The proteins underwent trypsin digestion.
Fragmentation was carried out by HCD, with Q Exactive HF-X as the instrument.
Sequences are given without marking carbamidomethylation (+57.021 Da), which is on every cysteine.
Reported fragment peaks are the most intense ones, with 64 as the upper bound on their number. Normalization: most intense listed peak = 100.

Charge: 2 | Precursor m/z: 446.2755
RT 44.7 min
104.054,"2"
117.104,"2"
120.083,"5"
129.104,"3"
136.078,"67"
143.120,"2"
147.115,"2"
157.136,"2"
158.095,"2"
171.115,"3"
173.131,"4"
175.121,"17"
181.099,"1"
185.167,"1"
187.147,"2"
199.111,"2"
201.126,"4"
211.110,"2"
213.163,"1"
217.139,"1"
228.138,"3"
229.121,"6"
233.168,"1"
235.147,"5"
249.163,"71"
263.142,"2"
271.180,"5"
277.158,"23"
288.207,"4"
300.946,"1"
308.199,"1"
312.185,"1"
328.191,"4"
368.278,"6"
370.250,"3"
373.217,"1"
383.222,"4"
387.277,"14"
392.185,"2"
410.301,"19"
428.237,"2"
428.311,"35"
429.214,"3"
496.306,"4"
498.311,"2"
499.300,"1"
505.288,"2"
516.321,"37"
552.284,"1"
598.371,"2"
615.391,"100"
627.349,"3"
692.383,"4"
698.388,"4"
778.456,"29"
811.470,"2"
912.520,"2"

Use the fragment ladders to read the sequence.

Precursor neutral mass is 890.536 Da (m/z 446.2755, charge state 2+).

With water plus a proton (19.018) as the starting point, the y ladder from the C-terminus reads:
y1 175.121: +156.103 = R
y2 288.207: +113.086 = L/I
y3 387.277: +99.070 = V
y4 516.321: +129.044 = E
y5 615.391: +99.070 = V
y6 778.456: +163.065 = Y
Going from the last y ion to the whole peptide (MH+): 113.09 = L/I

The peptide matched here is LYVEVIR; its mass is calculated as 890.523 Da. The mass differences alone cannot distinguish L from I.

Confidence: very high, 99%
Marked peaks:
136.078  imm(Y)
158.095  y1-NH3
175.121  y1
185.167  VI-CO internal
201.126  VE-CO internal
211.110  VE-H2O internal
213.163  VI internal
229.121  VE internal
235.147  YV-CO internal
249.163  a2
263.142  YV internal
271.180  y2-NH3
277.158  b2
288.207  y2
308.199  y5++
328.191  VEV internal
370.250  y3-NH3
387.277  y3
392.185  YVE internal
498.311  y4-H2O
499.300  y4-NH3
516.321  y4
615.391  y5
778.456  y6
Probably mixed in: VQTPTLAMIAHR/3 at m/z 446.59, with b2 228.138, y3 383.222, y4 496.306, y5 627.349, y6 698.388, y7 811.470, y8 912.520